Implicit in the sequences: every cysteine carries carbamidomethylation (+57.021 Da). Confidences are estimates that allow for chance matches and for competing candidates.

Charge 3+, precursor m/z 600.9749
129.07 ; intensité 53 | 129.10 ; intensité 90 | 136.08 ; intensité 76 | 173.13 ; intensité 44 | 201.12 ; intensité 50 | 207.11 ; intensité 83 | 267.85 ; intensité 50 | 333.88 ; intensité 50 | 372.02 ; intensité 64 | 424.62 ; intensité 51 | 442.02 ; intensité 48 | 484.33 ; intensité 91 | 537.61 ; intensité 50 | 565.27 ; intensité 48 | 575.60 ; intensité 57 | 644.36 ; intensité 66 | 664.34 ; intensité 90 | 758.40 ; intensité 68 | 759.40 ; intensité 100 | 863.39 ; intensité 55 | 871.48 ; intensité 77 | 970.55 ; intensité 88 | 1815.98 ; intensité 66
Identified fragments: 484.33 -> y_4+; 644.36 -> y_5+ +C; 758.40 -> y_6+ +N; 871.48 -> y_7+ +I; 970.55 -> y_8+ +V
Possible identities: {"MQTDQQVVINCPIVR": 0.90}
Formula: C75H129N23O24S2
Calculated mass: 1799.9022 Da
Mass error: +0.4 ppm
From protein: Vasodilator-stimulated phosphoprotein (vaspb, A0A671V2Q8)
Precursor neutral mass: 1799.903 Da

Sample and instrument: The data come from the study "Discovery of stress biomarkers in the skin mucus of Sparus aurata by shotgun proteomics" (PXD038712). Derived from Sparus aurata. Sample conditions: material: skin mucus; treatment: hypoxia. Proteins were proteolysed with trypsin. The measurements were made on Q Exactive.